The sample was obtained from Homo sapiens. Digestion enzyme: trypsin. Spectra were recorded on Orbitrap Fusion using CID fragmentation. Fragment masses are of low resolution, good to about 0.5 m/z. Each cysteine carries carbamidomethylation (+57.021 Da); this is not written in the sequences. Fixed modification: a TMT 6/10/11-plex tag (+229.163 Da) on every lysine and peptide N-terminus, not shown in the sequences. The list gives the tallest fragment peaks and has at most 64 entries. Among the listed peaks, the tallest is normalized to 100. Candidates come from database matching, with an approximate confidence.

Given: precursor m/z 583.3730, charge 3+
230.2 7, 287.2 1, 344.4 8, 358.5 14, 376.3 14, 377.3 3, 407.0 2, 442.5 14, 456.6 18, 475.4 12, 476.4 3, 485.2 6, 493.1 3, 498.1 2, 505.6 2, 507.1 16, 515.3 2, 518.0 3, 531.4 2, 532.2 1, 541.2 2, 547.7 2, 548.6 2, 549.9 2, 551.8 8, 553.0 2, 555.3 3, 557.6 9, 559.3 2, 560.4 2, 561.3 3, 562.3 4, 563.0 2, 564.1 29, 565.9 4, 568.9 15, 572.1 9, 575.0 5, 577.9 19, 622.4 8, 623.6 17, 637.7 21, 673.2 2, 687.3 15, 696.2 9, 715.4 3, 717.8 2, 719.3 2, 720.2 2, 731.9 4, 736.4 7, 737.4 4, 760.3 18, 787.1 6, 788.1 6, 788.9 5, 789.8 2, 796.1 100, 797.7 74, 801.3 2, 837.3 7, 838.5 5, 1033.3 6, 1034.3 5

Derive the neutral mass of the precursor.
The expression (m/z − 1.00728) × 3 evaluates to 1747.097 Da.

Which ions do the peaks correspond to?
376.3  y1 +K
475.4  y2 +V
622.4  y3 +F
736.4  y4 +N
837.3  y5 +T
696.2  y8 2+ +KPV
715.4  b3 +GAK
456.6  b5 2+ +PV
507.1  b6 2+ +T
564.1  b7 2+ +N
637.7  b8 2+ +F
377.3  y1 isotope
476.4  y2 isotope
737.4  y4 isotope

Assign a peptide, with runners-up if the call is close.
GAKPVTNFVK
Estimated confidence: very high

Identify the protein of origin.
GRAM domain-containing protein 4 (GRAMD4, Q6IC98), residues 211 to 220.

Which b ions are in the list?
b3, b5, b6, b7 and b8.

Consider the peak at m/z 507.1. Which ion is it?
That peak, m/z 507.1, is b6 2+: the first 6 residues (GAKPVT), charge 2+.